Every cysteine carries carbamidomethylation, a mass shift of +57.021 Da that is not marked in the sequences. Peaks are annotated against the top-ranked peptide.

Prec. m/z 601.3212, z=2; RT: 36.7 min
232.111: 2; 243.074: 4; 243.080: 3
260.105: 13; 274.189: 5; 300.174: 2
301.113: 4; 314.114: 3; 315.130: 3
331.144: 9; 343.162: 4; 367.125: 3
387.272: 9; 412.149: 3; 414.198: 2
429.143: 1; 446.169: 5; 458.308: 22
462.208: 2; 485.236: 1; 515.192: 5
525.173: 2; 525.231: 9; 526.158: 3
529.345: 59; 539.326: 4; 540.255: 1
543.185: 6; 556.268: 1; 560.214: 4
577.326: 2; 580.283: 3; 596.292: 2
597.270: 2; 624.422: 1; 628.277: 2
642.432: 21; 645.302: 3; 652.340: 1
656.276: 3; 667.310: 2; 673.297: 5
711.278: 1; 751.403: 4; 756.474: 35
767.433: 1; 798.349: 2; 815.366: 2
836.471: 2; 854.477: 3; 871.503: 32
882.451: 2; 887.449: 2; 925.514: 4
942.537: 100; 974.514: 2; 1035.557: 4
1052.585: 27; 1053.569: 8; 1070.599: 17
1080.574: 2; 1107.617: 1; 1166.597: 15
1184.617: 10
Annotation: 232.11 [a2], 243.08 [b2-NH3], 260.11 [b2], 274.19 [y2], 301.11 [internal-ADN], 314.11 [b3-NH3], 315.13 [internal-QAD], 331.14 [b3], 343.16 [internal-DNL], 387.27 [y3], 414.20 [internal-ADNL], 429.14 [b4-NH3], 446.17 [b4], 458.31 [y4], 529.35 [y5], 543.19 [b5-NH3], 560.21 [b5], 642.43 [y6], 645.30 [a6], 656.28 [b6-NH3], 673.30 [b6], 756.47 [y7], 798.35 [b8-NH3], 815.37 [b8], 854.48 [y8-NH3], 871.50 [y8], 925.51 [y9-NH3], 942.54 [y9], 1052.59 [y10-H2O], 1053.57 [y10-NH3], 1070.60 [y10]
Sequence: MQADNLAALVR - confident, 99%
Elemental formula: C50H88N16O16S
Error: -0.5 ppm
Explained intensity: 80%
Bonds covered: 9 of 10
Protein: Two-component response regulator FixJ (fixJ, A0A0H3C6K9)
Taxon: Caulobacter vibrioides
Stretches of unproven order: V10-R11

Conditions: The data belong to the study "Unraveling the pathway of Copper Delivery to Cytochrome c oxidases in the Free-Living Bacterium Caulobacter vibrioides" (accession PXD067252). The sample originates from Caulobacter vibrioides NA1000. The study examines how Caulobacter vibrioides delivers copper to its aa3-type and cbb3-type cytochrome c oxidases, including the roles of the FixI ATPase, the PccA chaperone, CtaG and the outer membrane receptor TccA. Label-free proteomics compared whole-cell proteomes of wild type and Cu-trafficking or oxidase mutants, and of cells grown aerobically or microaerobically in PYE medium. Proteolysis was carried out with trypsin. The instrument used was timsTOF Pro.